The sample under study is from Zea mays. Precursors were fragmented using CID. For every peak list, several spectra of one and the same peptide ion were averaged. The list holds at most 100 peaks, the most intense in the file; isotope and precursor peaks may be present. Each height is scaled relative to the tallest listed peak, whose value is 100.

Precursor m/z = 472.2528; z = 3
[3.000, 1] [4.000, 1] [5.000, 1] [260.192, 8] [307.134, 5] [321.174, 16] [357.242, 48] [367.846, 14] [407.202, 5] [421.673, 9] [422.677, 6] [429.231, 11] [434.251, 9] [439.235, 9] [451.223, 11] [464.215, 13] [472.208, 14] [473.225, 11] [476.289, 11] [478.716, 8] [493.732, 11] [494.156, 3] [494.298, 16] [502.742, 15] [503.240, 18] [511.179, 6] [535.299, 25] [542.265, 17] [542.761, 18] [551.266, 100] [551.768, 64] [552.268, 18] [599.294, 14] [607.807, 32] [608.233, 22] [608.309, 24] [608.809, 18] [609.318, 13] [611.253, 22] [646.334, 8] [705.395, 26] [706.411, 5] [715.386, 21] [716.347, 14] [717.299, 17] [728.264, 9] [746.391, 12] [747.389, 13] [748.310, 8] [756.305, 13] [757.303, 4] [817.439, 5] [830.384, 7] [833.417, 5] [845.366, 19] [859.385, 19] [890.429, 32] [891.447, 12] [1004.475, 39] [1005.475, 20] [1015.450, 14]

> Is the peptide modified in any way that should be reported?
No, none to report.

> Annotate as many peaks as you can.
y10++ (551.266); y10++ isotope (551.768); y3 (357.242); y9 (1004.475); y8 (890.429); y11++ (607.807); y11++ isotope (608.309); int(PNGSHD) (608.233); y9 isotope (1005.475); y9++ isotope (503.240); y10++ 2nd isotope (552.268); y10-NH3++ (542.761); y11++ 2nd isotope (608.809); y10-H2O++ (542.265); y4 (494.298); y9++ (502.742); y10+++ (367.846); y11-NH3++ (599.294); y11++ 3rd isotope (609.318); y6 (746.391); y8 isotope (891.447); y4-H2O (476.289); y9-H2O++ (493.732); y2 (260.192); y7 (833.417)

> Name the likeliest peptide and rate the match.
SILPNGSHDHPLK
P(correct): 0.99